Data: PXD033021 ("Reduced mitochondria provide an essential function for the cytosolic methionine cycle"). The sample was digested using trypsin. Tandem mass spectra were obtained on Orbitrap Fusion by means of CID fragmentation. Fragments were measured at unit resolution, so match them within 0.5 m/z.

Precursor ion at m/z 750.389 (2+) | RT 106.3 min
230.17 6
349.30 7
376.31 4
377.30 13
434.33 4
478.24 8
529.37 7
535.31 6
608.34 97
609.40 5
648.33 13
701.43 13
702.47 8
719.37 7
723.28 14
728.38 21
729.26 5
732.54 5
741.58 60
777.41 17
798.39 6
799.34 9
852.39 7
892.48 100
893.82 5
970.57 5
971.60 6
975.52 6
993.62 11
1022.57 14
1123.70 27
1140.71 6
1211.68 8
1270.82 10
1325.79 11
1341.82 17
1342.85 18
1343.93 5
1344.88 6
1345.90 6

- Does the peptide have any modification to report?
  Yep: a TMT 6/10/11-plex tag on the N-terminus.

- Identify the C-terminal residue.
  R = arginine.

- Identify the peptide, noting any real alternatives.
  (tmt)-FTGLEDTFANR (confidence 0.99)

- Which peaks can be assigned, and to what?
  a1 349.30
b1 377.30
b2 478.24
b3 535.31
y5 608.34
y5 isotope 609.40
b4 648.33
y6 723.28
precursor-H2O²⁺ 741.58
b5 777.41
y7 852.39
b6 892.48
b7-H2O 975.52
b7 993.62
y9 1022.57
y10 1123.70
b8 1140.71
b9 1211.68
b10 1325.79

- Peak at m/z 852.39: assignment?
  The peak at m/z 852.39 belongs to y7, i.e. the last 7 residues (EDTFANR), charge 1+.